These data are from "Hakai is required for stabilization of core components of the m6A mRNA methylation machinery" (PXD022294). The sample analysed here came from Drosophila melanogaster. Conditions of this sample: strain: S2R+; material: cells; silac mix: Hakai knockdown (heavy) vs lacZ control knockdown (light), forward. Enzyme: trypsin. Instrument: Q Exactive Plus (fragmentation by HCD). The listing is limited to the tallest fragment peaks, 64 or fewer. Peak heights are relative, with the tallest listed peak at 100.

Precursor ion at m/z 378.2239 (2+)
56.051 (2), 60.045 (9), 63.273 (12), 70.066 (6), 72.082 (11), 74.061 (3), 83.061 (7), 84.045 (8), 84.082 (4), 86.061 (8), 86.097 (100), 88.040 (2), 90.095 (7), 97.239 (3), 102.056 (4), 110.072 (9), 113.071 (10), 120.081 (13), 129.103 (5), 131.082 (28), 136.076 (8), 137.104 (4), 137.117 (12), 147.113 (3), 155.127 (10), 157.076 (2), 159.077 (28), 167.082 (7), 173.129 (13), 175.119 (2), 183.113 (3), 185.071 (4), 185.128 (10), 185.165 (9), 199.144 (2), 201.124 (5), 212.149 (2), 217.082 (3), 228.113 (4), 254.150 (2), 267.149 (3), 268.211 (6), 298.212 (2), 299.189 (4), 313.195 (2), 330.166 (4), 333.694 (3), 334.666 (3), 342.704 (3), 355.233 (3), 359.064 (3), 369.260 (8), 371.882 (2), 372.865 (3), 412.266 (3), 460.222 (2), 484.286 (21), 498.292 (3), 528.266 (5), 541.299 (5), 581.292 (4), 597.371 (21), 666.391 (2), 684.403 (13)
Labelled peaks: 60.045: imm(S), 74.061: imm(T), 86.097: imm(L/I), 88.040: imm(D), 131.082: a(2), 137.117: y(1)-H2O, 155.127: y(1), 159.077: b(2), 173.129: internal SI-CO, 183.113: internal SI-H2O, 201.124: internal SI, 217.082: internal DT, 254.150: b(3)-H2O, 268.211: y(2), 299.189: y(5)(2+), 330.166: internal IDT, 342.704: y(6)(2+), 369.260: y(3), 484.286: y(4), 597.371: y(5), 666.391: y(6)-H2O, 684.403: y(6)
Candidate sequences:
  ASIDTLK(+8.01) [secure]
PTMs: a heavy SILAC label on K7
Molecular formula: C26[13C]6H58N6[15N]2O12
Calculated monoisotopic mass: 754.4316 Da
Share of listed intensity explained: 58%
Cleavages seen: 6 of 6
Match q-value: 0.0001
Precursor neutral mass: 754.433 Da
Residues whose order the peaks leave open: none